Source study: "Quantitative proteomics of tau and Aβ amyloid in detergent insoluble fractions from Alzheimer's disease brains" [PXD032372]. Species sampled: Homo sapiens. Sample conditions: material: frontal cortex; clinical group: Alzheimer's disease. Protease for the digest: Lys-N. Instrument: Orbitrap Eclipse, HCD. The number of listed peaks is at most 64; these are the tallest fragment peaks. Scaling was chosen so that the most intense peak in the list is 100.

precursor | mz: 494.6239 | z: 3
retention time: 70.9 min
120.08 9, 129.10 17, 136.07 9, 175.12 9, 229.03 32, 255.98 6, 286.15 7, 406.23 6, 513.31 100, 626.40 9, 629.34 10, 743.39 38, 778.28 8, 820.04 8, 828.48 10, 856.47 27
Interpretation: KGLLGC[Carbamidomethyl]NIIPLQR
Est. probability: 90%
Modified residues: carbamidomethylation on C6
Formula: C65H116N20O17S
Calculated mass: 1480.8548 Da
Cleavages seen: 5 of 12
Protein: 26S proteasome non-ATPase regulatory subunit 9 (PSMD9, O00233)
Fragment assignments: 175.12 y1; 513.31 y4; 626.40 y5; 629.34 b6; 743.39 b7; 856.47 b8; 286.15 y2-17; 828.48 a8